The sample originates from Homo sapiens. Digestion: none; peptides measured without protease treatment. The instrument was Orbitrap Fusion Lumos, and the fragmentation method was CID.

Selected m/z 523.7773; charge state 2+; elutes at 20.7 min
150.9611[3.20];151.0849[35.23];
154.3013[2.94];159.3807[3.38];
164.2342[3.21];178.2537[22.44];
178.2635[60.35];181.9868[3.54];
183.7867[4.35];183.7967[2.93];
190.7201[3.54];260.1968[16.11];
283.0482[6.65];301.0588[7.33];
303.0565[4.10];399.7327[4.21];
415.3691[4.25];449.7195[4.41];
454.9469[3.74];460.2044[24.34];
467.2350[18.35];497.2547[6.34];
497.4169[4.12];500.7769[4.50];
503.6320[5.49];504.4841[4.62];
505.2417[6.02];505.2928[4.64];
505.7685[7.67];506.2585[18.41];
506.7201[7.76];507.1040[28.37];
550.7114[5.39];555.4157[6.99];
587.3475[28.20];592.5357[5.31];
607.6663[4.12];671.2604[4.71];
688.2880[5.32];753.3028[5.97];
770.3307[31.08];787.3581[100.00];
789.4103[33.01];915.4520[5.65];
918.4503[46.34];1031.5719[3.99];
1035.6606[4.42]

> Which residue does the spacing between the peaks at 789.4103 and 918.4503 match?
The separation is 129.0400, consistent with glutamate (E) at residue mass 129.0426.

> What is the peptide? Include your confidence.
KESDNNVKL (99%)

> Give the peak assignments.
y2 260.20
y5 587.35
y7 789.41
y8 918.45
b4 460.20
b6 688.29
b7 787.36
b8 915.45
b6-17 671.26
b7-17 770.33
b8-17^2 449.72